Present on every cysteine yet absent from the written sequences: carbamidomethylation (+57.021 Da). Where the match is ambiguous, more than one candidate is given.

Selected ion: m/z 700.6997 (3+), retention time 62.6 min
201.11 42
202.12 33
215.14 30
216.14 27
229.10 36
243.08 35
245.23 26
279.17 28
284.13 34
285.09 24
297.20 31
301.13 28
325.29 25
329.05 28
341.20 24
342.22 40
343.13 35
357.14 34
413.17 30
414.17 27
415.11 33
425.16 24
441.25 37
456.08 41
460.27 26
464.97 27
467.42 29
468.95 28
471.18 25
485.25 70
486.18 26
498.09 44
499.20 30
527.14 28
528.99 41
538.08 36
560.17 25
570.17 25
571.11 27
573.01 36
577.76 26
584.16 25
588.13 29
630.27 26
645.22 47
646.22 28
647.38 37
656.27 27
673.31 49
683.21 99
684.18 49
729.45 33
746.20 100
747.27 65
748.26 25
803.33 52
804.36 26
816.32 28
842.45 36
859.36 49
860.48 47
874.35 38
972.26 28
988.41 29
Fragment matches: 243.08 = y4++, 301.13 = b3, 485.25 = y4, 486.18 = y4 isotope, 630.27 = b6, 645.22 = y5, 683.21 = b7-H2O, 684.18 = b7-H2O isotope, 746.20 = y6, 816.32 = b8, 859.36 = y7
Best candidate: NSVDLTADLQALLTCPNVR - firm, 99%
Formula: C88H150N26O31S
Precursor error: +4.4 ppm
Matched intensity: 24%

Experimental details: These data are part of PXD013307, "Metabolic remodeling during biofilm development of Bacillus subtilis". Sample origin: Bacillus subtilis subsp. subtilis NCIB 3610 = ATCC 6051 = DSM 10. Sample conditions: strain: NCIB 3610; material: pellicle biofilm cells; time: 32 h. Proteolysis was carried out with trypsin. The fragmentation method was HCD. Fragment masses are of low resolution, good to about 0.5 m/z.